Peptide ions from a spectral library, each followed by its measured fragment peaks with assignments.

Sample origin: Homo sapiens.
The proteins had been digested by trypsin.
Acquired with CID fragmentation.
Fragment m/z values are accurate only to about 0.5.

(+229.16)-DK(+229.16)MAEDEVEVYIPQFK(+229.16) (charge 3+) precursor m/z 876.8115
374.87 / 0.06 (y4^2)
376.28 / 0.05 (y1)
523.30 / 0.04 (y2)
574.98 / 0.11 (b6^2)
639.61 / 0.06
689.10 / 0.11 (b8^2)
689.95 / 0.05
748.42 / 0.62 (y4)
749.45 / 0.33 (y4+i)
750.44 / 0.07
753.60 / 0.21 (b9^2)
754.49 / 0.06
792.38 / 0.10
803.14 / 0.63 (b10^2)
804.05 / 0.18
811.10 / 0.17
812.12 / 0.09
814.56 / 0.24
819.57 / 0.07
820.49 / 0.14
821.59 / 0.05
827.31 / 0.08
828.28 / 0.08
836.04 / 0.06
837.15 / 0.06
838.19 / 0.05
841.68 / 0.15
842.51 / 0.13
843.47 / 0.05
844.56 / 0.08 (y5-NH3)
845.31 / 0.05
846.52 / 0.11
847.57 / 0.05
848.93 / 0.13
849.77 / 0.06
850.82 / 0.10
855.18 / 0.07
855.96 / 0.11
856.57 / 0.04
858.46 / 0.05
859.55 / 0.74
860.44 / 0.20
861.64 / 0.14
862.46 / 0.06
864.28 / 0.09
865.28 / 0.22
866.04 / 0.12
868.14 / 0.08
884.71 / 0.53 (b11^2)
885.54 / 0.15
912.88 / 0.05
927.27 / 0.07
941.23 / 1.00 (b12^2)
942.02 / 0.30
942.92 / 0.05
948.08 / 0.04
966.44 / 0.04
1005.71 / 0.05
1013.23 / 0.29
1014.09 / 0.10
1024.63 / 0.10 (y6)
1025.67 / 0.09 (y6+i)
1031.06 / 0.05
1119.71 / 0.08
Confidence: 0.99